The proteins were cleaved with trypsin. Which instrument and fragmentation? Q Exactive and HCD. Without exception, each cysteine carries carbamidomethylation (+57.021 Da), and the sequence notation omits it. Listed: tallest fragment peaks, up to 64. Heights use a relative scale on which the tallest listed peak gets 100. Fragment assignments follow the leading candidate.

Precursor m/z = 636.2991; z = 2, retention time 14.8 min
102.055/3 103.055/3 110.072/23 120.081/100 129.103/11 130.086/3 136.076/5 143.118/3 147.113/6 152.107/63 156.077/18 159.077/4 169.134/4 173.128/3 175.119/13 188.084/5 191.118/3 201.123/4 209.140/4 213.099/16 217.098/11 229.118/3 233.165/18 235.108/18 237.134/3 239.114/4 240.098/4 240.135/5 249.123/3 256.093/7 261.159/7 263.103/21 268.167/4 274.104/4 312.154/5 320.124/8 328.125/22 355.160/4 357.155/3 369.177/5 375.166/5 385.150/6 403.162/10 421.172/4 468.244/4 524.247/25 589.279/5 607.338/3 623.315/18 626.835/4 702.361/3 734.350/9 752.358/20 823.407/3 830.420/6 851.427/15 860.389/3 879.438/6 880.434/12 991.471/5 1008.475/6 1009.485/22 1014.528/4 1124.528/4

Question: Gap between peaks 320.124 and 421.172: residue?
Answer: It works out to 101.048, which fits threonine (T) (residue mass 101.048).

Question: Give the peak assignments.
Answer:
| m/z | ion |
|---|---|
| 156.077 | y1 |
| 213.099 | y2 |
| 328.125 | y3 |
| 524.247 | y4 |
| 623.315 | y5 |
| 752.358 | y6 |
| 851.427 | y7 |
| 1124.528 | y10 |
| 263.103 | b2 |
| 320.124 | b3 |
| 421.172 | b4 |
| 734.350 | y6-H2O |
| 403.162 | b4-H2O |
| 235.108 | a2 |
| 159.077 | int GT |
| 173.128 | int TV-CO |
| 201.123 | int TV |
| 229.118 | int VE |
| 256.093 | int DGT-H2O |
| 274.104 | int DGT |
| 312.154 | int K(+68.03)D |
| 369.177 | int K(+68.03)DG |
| 468.244 | int VK(+68.03)DG |
| 102.055 | imm E |
| 110.072 | imm H |
| 120.081 | imm F |

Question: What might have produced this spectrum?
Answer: {"FDGTVEVK(+68.03)DGH": 0.90}

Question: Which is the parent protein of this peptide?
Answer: Glyceraldehyde-3-phosphate dehydrogenase A (gapA, P0A9B4), residues 54 to 64.

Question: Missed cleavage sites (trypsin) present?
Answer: It has none.

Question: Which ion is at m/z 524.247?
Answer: The ion y4 gives the peak at m/z 524.247; it corresponds to the last 4 residues (KDGH), charge 1+.

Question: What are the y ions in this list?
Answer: y1, y2, y3, y4, y5, y6, y7 and y10.